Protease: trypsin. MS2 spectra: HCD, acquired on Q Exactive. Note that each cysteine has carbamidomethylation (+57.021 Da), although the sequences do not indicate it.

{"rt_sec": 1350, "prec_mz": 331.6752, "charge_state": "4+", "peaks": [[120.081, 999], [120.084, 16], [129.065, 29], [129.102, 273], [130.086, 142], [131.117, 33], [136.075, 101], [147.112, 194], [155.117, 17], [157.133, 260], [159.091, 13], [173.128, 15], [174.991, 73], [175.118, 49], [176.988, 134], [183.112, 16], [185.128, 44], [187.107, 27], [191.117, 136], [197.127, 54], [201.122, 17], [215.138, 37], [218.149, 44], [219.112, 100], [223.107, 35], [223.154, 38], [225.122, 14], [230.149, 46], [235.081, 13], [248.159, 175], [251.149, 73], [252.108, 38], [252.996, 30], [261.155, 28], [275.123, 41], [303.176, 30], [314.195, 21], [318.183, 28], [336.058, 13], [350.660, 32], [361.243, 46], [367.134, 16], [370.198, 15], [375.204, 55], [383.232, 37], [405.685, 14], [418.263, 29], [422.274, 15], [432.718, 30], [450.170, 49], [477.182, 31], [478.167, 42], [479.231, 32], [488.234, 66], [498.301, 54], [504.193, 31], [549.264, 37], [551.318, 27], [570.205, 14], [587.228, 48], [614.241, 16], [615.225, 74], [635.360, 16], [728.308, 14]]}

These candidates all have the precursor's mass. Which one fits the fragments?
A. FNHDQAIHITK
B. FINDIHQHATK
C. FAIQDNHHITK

C = FAIQDNHHITK.

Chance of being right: 99%
Fragment matches: 147.112 is y1, 248.159 is y2, 361.243 is y3, 498.301 is y4, 635.360 is y5, 318.183 is y5++, 375.204 is y6++, 432.718 is y7++, 219.112 is b2, 129.102 is y1-H2O, 130.086 is y1-NH3, 230.149 is y2-H2O, 488.234 is y8-NH3++, 191.117 is a2, 157.133 is AI-CO internal, 185.128 is AI internal, 197.127 is IT-H2O internal, 215.138 is IT internal, 223.154 is HI-CO internal, 251.149 is HI internal, 252.108 is NH internal, 275.123 is HH internal, 367.134 is DNH internal, 504.193 is DNHH internal, 120.081 is immonium F